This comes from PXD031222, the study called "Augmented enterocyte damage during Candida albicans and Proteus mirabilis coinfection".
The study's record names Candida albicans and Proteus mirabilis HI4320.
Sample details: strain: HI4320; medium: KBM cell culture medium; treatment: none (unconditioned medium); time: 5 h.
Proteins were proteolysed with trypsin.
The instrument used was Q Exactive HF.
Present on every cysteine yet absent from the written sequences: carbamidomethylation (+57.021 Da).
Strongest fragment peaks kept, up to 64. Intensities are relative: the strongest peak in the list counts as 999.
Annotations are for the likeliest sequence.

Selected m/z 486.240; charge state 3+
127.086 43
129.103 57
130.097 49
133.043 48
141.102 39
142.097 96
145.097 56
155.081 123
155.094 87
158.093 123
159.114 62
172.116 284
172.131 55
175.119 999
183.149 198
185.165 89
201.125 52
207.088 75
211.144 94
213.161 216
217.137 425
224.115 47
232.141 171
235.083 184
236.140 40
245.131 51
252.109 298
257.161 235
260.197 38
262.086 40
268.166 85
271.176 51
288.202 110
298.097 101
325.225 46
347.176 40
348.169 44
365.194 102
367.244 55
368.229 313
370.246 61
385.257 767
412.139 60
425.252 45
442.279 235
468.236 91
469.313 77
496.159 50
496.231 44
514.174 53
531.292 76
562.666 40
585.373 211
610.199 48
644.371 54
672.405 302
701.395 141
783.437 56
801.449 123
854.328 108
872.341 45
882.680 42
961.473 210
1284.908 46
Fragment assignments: 175.119 -> y1 +R; 288.202 -> y2 +L; 385.257 -> y3 +P; 585.373 -> y5 +VT; 672.405 -> y6 +S; 801.449 -> y7 +E; 961.473 -> y8 +C; 245.131 -> b2 +ML; 496.231 -> b4 +NH; 872.341 -> b7 +CES; 158.093 -> y1-NH3; 271.176 -> y2-NH3; 367.244 -> y3-H2O; 368.229 -> y3-NH3; 783.437 -> y7-H2O; 854.328 -> b7-H2O; 217.137 -> a2; 468.236 -> a4; 183.149 -> internal PL-CO; 201.125 -> internal VT; 211.144 -> internal PL; 224.115 -> internal NH-CO; 252.109 -> internal NH; 298.097 -> internal HC; 365.194 -> internal LNH; 412.139 -> internal NHC; 514.174 -> internal HCES; 133.043 -> C(cam) immonium
Sequence: MLNHCESVTPLR
Confidence: 99%
Molecular formula: C60H101N19O19S2 | Calculated monoisotopic mass: 1455.6963 Da | Matched intensity: 62% | Cleavages seen: 8 of 11 | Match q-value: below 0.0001 | Protein match: Enoyl-[acyl-carrier-protein] reductase [NADH] (fabI, B4EWL3) | Residues: 206-217 | Species: Proteus mirabilis